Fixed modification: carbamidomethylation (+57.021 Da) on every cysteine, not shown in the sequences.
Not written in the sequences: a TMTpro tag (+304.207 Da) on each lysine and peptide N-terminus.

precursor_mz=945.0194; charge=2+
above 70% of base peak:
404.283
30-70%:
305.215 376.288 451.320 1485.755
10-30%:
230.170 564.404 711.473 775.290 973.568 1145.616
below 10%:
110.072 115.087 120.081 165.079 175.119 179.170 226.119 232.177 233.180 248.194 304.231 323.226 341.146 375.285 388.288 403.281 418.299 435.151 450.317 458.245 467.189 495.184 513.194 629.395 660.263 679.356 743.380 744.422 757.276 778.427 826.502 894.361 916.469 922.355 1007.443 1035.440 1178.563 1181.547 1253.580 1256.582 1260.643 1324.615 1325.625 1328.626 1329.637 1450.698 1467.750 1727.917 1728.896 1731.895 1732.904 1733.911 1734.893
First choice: VPQDGDFDFLK, very strong
Calculated monoisotopic mass: 1888.0228 Da
Mass error: +0.8 ppm
Bonds covered: 8 of 10
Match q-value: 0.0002
Protein match: Serine/threonine-protein kinase 3 (STK3, Q13188)
Position in protein: 431-441
Organism: Homo sapiens
Marked peaks:
| m/z | ion |
|---|---|
| 120.081 | imm F |
| 226.119 | int PQ |
| 305.215 | intact tag |
| 341.146 | int PQD |
| 376.288 | a1 |
| 404.283 | b1 |
| 435.151 | int DGDF |
| 451.320 | y1 |
| 513.194 | int PQDGD |
| 564.404 | y2 |
| 629.395 | b3 |
| 660.263 | int PQDGDF |
| 711.473 | y3 |
| 743.380 | y10++ |
| 744.422 | b4 |
| 826.502 | y4 |
| 916.469 | b6 |
| 973.568 | y5 |
| 1145.616 | y7 |
| 1178.563 | b8 |
| 1260.643 | y8 |
| 1325.625 | b9 |
| 1467.750 | y10-H2O |
| 1485.755 | y10 |

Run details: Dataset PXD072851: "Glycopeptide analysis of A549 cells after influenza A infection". Sample conditions: organism: Homo sapiens; influenza A virus; strain: A549; material: cells; fraction: F14. Peptides were generated by digestion with trypsin. The data were collected using HCD fragmentation.